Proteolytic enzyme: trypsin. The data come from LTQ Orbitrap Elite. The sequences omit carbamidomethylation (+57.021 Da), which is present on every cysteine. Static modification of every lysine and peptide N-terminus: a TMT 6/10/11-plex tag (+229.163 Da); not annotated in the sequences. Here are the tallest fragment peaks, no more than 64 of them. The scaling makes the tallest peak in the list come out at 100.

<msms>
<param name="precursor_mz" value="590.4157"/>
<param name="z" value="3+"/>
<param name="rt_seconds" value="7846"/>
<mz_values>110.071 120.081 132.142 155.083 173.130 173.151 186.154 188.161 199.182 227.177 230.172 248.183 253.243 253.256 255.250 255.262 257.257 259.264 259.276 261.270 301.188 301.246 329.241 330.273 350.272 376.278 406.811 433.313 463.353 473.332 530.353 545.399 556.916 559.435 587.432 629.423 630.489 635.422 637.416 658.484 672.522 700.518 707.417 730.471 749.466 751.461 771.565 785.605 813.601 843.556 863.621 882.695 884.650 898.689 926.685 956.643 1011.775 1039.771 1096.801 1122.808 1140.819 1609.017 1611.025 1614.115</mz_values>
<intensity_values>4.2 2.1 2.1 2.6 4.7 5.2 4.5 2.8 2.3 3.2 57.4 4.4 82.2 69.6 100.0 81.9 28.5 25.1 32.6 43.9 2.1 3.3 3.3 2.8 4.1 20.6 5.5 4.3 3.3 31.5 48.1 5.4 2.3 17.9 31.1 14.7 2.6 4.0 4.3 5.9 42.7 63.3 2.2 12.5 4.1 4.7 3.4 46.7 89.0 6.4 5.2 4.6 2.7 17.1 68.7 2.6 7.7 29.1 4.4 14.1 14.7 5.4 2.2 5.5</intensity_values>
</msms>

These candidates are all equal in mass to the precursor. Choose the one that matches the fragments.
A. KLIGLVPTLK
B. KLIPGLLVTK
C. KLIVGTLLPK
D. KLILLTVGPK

Answer: D
b and y ions that find a matching peak: 5 for A, 5 for B, 6 for C and 13 for D.

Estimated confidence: firm, 99%
Ions assigned: y1 376.278, y2 473.332, y3 530.353, y4 629.423, y5 730.471, y6 843.556, y7 956.643, b1 587.432, b2 700.518, b3 813.601, b4 926.685, b5 1039.771, b6 1140.819, b6-H2O 1122.808, a1 559.435, a2 672.522, a3 785.605, a4 898.689, a5 1011.775, int(GP) 155.083, int(LI-CO) 199.182, int(LI) 227.177, tag ion 230.172